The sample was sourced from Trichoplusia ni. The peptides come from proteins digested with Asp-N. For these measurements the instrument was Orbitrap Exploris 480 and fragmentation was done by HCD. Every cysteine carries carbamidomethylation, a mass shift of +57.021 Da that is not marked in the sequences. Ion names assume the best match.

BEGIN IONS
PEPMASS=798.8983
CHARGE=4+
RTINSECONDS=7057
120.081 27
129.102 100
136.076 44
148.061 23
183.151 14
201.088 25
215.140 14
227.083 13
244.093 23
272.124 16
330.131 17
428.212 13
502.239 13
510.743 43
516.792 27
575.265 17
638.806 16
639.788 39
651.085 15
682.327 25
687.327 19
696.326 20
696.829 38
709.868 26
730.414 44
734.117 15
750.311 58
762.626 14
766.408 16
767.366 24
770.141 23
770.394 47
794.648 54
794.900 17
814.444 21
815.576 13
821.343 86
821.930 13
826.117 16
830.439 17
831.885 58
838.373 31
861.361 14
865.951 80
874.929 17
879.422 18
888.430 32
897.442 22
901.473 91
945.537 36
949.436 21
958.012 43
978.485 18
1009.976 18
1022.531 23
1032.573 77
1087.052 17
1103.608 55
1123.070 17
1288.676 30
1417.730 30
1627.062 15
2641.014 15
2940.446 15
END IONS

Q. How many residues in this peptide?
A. Its length is 29 residues.

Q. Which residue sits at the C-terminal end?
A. E, glutamate.

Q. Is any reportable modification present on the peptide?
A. None.

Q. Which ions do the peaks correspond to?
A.
148.06  y1
730.41  y6
945.54  y8
1032.57  y9
516.79  y9(2+)
1103.61  y10
1288.68  y12
1417.73  y13
830.44  y15(2+)
865.95  y16(2+)
901.47  y17(2+)
958.01  y18(2+)
1022.53  y19(2+)
1087.05  y20(2+)
770.14  y28(4+)
750.31  b6
821.34  b7
949.44  b8
510.74  b9(2+)
575.27  b10(2+)
639.79  b11(2+)
696.33  b12(2+)
767.37  b14(2+)
831.89  b15(2+)
888.43  b16(2+)
1009.98  b18(2+)
897.44  b25(3+)
821.93  y15-NH3(2+)
687.33  b12-H2O(2+)
879.42  b16-H2O(2+)
794.65  precursor-NH3(4+)
201.09  int(AE)
244.09  int(EN)
272.12  int(AEA)
330.13  int(AEE)
428.21  int(IENA)
136.08  imm. Y
770.39  y28(4+) 13C
794.90  precursor-NH3(4+) 13C

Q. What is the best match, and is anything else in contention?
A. DYRDAEAKAEEIAAEIENAASSKARIELE (99%)